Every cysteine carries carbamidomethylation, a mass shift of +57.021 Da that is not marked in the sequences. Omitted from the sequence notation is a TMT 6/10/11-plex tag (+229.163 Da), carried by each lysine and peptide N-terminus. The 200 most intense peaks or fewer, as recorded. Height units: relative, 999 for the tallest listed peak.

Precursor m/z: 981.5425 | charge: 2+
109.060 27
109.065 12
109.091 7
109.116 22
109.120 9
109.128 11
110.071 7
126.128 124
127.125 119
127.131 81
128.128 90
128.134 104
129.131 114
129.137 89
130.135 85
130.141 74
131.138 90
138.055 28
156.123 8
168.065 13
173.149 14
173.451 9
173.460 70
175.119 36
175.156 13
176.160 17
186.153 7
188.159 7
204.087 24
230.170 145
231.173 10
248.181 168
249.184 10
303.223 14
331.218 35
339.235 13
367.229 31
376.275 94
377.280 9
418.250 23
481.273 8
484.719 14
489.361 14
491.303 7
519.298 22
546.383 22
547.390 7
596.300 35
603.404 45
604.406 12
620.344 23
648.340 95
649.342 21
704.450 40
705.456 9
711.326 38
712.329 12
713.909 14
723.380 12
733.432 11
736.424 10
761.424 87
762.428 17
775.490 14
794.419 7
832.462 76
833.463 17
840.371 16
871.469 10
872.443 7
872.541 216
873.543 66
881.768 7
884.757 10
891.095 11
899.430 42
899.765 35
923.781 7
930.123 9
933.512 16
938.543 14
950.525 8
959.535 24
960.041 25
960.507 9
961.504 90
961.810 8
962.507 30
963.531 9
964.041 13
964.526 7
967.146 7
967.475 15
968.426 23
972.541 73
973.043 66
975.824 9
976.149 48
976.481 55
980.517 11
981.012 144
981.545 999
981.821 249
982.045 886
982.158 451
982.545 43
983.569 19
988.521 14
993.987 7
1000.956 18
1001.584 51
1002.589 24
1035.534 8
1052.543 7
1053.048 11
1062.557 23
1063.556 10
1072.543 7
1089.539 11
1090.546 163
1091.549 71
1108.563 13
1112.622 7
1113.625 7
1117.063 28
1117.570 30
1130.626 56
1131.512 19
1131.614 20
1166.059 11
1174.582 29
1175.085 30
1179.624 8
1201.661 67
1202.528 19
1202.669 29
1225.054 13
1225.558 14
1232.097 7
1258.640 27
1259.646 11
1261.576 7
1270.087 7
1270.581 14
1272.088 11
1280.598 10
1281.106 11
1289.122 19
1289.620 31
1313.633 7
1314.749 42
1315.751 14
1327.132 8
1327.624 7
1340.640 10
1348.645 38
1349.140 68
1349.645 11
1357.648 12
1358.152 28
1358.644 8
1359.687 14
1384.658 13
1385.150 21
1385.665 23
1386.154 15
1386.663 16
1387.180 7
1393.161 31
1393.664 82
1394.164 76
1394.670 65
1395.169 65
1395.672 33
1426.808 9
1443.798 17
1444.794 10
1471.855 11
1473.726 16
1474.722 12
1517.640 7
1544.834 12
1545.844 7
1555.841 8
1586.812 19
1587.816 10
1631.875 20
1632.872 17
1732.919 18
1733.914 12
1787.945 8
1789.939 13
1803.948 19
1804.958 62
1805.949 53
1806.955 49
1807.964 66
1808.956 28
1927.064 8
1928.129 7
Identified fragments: 376.275 y1 | 489.361 y2 | 546.383 y3 | 603.404 y4 | 704.450 y5 | 775.490 y6 | 872.541 y7 | 1001.584 y8 | 1130.626 y9 | 1201.661 y10 | 1314.749 y11 | 1443.798 y12 | 1544.834 y13 | 1631.875 y14 | 331.218 b1 | 418.250 b2 | 519.298 b3 | 648.340 b4 | 761.424 b5 | 832.462 b6 | 961.504 b7 | 1090.546 b8 | 1258.640 b10 | 1359.687 b11 | 1473.726 b13 | 1586.812 b14 | 983.569 y8-H2O | 1112.622 y9-H2O | 1072.543 b8-H2O | 303.223 a1 | 491.303 a3 | 620.344 a4 | 733.432 a5 | 933.512 a7 | 1062.557 a8 | 972.541 precursor-H2O++ | 981.545 precursor++ | 230.170 tag ion | 126.128 reporter | 127.125 reporter | 127.131 reporter | 128.128 reporter | 128.134 reporter | 129.131 reporter | 129.137 reporter | 130.135 reporter | 130.141 reporter | 131.138 reporter | 231.173 tag ion 13C | 377.280 y1 13C | 547.390 y3 13C | 604.406 y4 13C | 649.342 b4 13C | 705.456 y5 13C | 762.428 b5 13C | 833.463 b6 13C | 873.543 y7 13C | 962.507 b7 13C | 973.043 precursor-H2O++ 13C | 982.045 precursor++ 13C | 982.545 precursor++ 13C2 | 1002.589 y8 13C | 1063.556 a8 13C | 1091.549 b8 13C | 1113.625 y9-H2O 13C | 1202.669 y10 13C | 1259.646 b10 13C | 1315.751 y11 13C | 1444.794 y12 13C | 1474.722 b13 13C | 1545.844 y13 13C | 1587.816 b14 13C | 1632.872 y14 13C
Likeliest peptide: TSTELAEEPATGGIK
Confidence in the match: near certain, 99%
Lower-ranked matches: none in contention
Modified residues: only the fixed ones
Share of listed intensity explained: 60%
Bonds covered: 14 of 14
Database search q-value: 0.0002
Precursor neutral mass: 1961.070 Da
Order not shown by the fragments: none

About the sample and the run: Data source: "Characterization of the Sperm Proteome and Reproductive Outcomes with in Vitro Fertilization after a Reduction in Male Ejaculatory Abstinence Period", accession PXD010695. The analysed material came from Homo sapiens. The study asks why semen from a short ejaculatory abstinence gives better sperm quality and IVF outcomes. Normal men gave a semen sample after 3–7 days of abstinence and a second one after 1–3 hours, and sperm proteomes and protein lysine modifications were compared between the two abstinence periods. Conditions of this sample: material: sperm from semen; clinical group: normal. Enzyme: trypsin. Instrument: Orbitrap Fusion; fragmentation: HCD.